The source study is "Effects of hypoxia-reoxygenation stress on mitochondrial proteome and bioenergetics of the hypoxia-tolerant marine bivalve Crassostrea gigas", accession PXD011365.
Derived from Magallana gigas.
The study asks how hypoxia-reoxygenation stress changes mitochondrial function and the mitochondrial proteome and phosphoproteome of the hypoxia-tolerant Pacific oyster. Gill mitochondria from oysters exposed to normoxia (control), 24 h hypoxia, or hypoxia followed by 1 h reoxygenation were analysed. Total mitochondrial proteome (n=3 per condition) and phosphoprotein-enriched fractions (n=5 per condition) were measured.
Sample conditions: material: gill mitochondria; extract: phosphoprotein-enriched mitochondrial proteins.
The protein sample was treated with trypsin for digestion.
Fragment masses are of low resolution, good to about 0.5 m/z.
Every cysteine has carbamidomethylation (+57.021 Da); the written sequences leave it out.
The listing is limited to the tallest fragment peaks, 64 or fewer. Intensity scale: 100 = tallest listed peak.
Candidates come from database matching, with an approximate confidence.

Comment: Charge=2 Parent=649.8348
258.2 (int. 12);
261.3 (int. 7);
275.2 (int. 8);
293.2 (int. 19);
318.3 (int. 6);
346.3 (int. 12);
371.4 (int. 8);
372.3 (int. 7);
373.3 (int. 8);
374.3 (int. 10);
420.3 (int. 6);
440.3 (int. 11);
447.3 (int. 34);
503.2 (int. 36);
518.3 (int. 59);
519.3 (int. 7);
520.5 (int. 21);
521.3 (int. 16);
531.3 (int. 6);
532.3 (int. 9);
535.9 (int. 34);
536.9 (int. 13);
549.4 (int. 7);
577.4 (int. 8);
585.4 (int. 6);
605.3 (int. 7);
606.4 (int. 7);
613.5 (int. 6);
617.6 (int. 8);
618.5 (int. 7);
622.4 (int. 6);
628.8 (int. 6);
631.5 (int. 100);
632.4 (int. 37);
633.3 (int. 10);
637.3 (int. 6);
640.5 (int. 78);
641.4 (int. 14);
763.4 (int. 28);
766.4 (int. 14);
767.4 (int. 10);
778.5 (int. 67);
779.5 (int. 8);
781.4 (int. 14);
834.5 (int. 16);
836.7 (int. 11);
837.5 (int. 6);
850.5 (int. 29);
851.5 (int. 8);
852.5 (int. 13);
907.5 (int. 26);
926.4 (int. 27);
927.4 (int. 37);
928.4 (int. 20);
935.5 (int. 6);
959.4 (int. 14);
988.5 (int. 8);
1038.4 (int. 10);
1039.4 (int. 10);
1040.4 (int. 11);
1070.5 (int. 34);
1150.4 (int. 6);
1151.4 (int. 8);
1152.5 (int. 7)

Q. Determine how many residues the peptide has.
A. The peptide is 12 residues long.

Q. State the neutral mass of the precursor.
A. Take the m/z, subtract 1.00728, multiply what remains by 2, and you get 1297.655 Da.

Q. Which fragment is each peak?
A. [(275.2, "y3"), (346.3, "y4"), (447.3, "y5"), (518.3, "y6"), (631.5, "y7"), (778.5, "y8"), (907.5, "y9"), (1070.5, "y10"), (535.9, "y10^2"), (585.4, "y11^2"), (521.3, "b4"), (781.4, "b6"), (852.5, "b7"), (258.2, "y3-NH3"), (613.5, "y7-H2O"), (374.3, "b3-H2O"), (503.2, "b4-H2O"), (763.4, "b6-H2O"), (834.5, "b7-H2O"), (935.5, "b8-H2O"), (640.5, "p-H2O^2"), (519.3, "y6 M+1"), (632.4, "y7 M+1"), (779.5, "y8 M+1")]

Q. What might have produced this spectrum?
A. EVYEFLATAGAK
Confidence in the match: confident

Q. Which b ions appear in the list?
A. b4, b6 and b7.